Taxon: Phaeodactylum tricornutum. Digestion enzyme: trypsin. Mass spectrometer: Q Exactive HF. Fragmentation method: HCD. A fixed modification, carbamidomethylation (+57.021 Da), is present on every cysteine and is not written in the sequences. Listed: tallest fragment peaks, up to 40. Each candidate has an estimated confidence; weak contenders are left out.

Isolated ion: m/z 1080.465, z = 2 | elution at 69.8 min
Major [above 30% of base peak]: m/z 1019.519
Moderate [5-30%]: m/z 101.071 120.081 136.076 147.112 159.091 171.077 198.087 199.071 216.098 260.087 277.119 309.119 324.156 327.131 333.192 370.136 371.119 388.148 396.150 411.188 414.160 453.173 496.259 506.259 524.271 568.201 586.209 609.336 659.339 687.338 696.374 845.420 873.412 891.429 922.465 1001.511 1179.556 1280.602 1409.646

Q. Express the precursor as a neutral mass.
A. It is 2158.915 Da, since (m/z − 1.00728) × 2 gives that value.

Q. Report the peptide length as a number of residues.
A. 18 amino acid residues.

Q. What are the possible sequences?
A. ESQSGDFETCPPESLYWK
Probability correct: 99%

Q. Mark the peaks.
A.
147.11 y1
333.19 y2
496.26 y3
609.34 y4
696.37 y5
922.47 y7
1019.52 y8
1179.56 y9
1280.60 y10
1409.65 y11
1001.51 y8-H2O
199.07 b2-H2O
327.13 b3-H2O
414.16 b4-H2O
586.21 b6-H2O
198.09 internal SQ-H2O
216.10 internal SQ
260.09 internal SGD
277.12 internal FE
324.16 internal PPE
388.15 internal QSGD
411.19 internal PPES
524.27 internal PPESL
687.34 internal PPESLY
101.07 imm Q
120.08 imm F
136.08 imm Y
159.09 imm W

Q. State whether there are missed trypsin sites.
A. None were missed.

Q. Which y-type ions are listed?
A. y1, y2, y3, y4, y5, y7, y8, y9, y10 and y11.

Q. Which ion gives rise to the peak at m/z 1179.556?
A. The peak at m/z 1179.556 belongs to y9, i.e. the last 9 residues (CPPESLYWK), charge 1+.